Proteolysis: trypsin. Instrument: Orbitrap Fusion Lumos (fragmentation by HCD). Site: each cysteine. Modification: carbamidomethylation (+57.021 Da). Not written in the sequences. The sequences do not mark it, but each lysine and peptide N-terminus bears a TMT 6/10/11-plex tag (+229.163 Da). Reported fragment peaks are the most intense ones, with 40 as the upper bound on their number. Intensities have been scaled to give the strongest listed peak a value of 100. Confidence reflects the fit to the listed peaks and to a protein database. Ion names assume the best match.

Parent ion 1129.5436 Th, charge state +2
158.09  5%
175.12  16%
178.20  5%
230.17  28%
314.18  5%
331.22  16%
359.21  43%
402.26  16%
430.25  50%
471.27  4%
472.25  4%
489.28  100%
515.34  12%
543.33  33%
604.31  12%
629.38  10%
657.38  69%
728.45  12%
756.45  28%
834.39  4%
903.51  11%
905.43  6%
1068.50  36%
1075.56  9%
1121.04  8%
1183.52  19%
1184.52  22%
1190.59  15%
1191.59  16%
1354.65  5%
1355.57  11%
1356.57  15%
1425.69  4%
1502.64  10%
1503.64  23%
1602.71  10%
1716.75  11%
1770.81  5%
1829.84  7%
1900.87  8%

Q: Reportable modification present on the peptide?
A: The answer is no.

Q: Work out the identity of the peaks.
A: 175.12 [y1] | 489.28 [y5] | 604.31 [y6] | 834.39 [y8] | 905.43 [y9] | 1068.50 [y10] | 1183.52 [y11] | 1355.57 [y13] | 1502.64 [y14] | 359.21 [b1] | 430.25 [b2] | 543.33 [b3] | 657.38 [b4] | 756.45 [b5] | 903.51 [b6] | 1075.56 [b8] | 1190.59 [b9] | 158.09 [y1-17] | 314.18 [y3-17] | 471.27 [y5-18] | 472.25 [y5-17] | 331.22 [a1] | 402.26 [a2] | 515.34 [a3] | 629.38 [a4] | 728.45 [a5] | 1121.04 [prec-17(2+)] | 230.17 [cleaved tag] | 1184.52 [y11 13C] | 1191.59 [b9 13C] | 1356.57 [y13 13C]

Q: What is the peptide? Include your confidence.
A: EALNVFGDDYATEDGTGVR
P(correct): 0.99

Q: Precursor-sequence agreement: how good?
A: Theoretical m/z = 1129.5424, thus error = +1.1 ppm.

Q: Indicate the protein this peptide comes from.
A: UDP-glucose 4-epimerase (Gale, Q8R059), residues 220 to 238.

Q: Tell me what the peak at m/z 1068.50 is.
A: mz=1068.50; ion=y10; description=the last 10 residues (YATEDGTGVR), charge 1+

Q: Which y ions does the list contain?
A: y1, y5, y6, y8, y9, y10, y11, y13 and y14.